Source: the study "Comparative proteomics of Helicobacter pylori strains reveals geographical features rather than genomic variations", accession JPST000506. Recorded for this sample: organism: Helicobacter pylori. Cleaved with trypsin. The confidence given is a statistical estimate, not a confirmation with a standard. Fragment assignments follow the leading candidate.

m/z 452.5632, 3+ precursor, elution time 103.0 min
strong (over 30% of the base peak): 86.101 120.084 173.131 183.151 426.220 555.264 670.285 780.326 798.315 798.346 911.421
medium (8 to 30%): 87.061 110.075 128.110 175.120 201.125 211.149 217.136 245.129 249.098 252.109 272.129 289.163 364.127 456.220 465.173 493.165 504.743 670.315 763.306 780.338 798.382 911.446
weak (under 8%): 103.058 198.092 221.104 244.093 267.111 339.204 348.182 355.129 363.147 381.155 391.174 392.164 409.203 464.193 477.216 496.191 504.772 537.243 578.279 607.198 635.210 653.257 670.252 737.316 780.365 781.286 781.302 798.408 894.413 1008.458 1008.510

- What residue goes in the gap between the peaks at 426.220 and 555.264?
  Gap: 129.044 | Match: glutamate (E) | Residue mass: 129.043

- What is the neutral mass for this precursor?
  1354.668 Da; that is (m/z − 1.00728) times 3.

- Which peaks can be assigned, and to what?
  173.131: a2; 175.120: y1; 201.125: b2; 244.093: QD internal; 245.129: FP internal; 252.109: HN internal; 289.163: y2; 339.204: PIQ internal; 426.220: y3; 456.220: y7^2+; 504.743: y8^2+; 537.243: y4-H2O; 555.264: y4; 578.279: y9^2+; 653.257: y5-NH3; 670.285: y5; 780.338: y6-H2O; 798.346: y6; 894.413: y7-NH3; 911.421: y7

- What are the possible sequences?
  SIFPIQDEHNR - very high

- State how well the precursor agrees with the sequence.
  Referenced to the computed m/z of 452.5616, the error is +3.5 ppm.

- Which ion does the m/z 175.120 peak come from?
  Ion: y1. m/z: 175.120. Corresponds to the last residue (R), charge 1+.

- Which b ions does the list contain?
  b2.